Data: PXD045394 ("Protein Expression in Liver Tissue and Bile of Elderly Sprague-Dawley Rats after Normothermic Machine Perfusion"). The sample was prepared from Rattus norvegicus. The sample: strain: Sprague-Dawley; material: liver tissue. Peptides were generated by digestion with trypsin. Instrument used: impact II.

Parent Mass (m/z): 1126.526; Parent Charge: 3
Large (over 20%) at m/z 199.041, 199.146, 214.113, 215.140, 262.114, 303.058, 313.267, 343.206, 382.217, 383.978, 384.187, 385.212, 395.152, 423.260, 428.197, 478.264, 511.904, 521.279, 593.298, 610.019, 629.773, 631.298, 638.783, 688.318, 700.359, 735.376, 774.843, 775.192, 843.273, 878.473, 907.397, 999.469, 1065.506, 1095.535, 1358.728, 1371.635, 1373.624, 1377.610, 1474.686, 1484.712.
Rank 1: GYSFGHPSSVAGEVVFNTGLGGYSEALTDPAYK (highly likely)
Formula: C153H221N37O50 | Explained intensity: 28% | Bond coverage: 8 of 32 | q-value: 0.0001 | Protein's organism: Rattus norvegicus | Precursor neutral mass: 3376.556 Da | Stretches of unproven order: G1-E13, F16-G19, G21-E25, A26-T28, P30-K33
Annotated peaks: 478.264 [y4], 593.298 [y5], 629.773 [b13-H2O++], 638.783 [b13++], 688.318 [b14++], 878.473 [y8], 1371.635 [y13], 1474.686 [b15], 1484.712 [y14]